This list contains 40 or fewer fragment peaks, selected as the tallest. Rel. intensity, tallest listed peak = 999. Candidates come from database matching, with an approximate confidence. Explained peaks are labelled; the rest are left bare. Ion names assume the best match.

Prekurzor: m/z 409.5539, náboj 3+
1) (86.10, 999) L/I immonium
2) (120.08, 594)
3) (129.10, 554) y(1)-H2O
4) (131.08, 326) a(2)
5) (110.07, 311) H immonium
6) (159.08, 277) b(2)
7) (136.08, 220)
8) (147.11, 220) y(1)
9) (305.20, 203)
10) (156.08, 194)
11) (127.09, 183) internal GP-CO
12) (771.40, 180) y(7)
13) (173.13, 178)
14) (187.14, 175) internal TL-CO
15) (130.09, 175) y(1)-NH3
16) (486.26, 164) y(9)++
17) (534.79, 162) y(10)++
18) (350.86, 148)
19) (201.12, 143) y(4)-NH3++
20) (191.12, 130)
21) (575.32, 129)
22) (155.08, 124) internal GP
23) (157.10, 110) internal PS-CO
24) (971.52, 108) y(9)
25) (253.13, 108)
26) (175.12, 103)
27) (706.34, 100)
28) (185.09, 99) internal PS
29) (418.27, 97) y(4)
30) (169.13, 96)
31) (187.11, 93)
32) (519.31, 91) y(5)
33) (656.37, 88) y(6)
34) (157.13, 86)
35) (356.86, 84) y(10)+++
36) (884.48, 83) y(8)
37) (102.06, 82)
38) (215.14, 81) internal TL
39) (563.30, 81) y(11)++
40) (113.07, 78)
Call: TGPSIDHTLGTK
Confidence: 99%
Elemental formula: C52H87N15O19
Share of listed intensity explained: 66%
Backbone bonds with an ion: 9 of 11
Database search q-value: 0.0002
Taxon: Nematostella vectensis
Order taken from the database: L9-T11

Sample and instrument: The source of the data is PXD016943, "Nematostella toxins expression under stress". The sample originates from Nematostella vectensis. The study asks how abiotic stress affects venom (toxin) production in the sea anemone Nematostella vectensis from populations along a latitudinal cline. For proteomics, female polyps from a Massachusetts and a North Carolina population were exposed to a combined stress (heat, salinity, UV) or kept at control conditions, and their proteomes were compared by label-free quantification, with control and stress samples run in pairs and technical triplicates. Protein cleavage by trypsin. Acquisition: HCD on Q Exactive.